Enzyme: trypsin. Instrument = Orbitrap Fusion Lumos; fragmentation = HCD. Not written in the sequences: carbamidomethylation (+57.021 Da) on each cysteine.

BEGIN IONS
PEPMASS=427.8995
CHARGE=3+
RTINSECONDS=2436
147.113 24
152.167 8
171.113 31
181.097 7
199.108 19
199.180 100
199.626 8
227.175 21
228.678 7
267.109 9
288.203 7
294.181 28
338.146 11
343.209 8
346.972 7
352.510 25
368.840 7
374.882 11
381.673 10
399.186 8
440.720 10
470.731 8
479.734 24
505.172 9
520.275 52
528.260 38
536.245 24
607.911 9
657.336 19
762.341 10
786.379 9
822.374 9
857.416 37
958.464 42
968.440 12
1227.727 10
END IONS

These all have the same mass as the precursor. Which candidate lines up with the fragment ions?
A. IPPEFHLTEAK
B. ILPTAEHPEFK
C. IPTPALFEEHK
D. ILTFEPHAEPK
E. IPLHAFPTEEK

B - ILPTAEHPEFK. Matching the b and y ions to the spectrum gives 1 for A, 10 for B, 1 for C, 3 for D and 3 for E.

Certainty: secure, 99%
Identified fragments: y1 +K = 147.113; y2 +F = 294.181; y4 +PE = 520.275; y5 +H = 657.336; y6 +E = 786.379; y7 +A = 857.416; y8 +T = 958.464; y8²⁺ = 479.734; y9²⁺ +P = 528.260; y9³⁺ = 352.510; b2 +IL = 227.175; y8-H2O²⁺ = 470.731; a2 = 199.180; int(PT-CO) = 171.113; int(PT-H2O) = 181.097; int(PT) = 199.108; int(EH) = 267.109; int(AEH) = 338.146; int(PTAE) = 399.186; int(PTAEH) = 536.245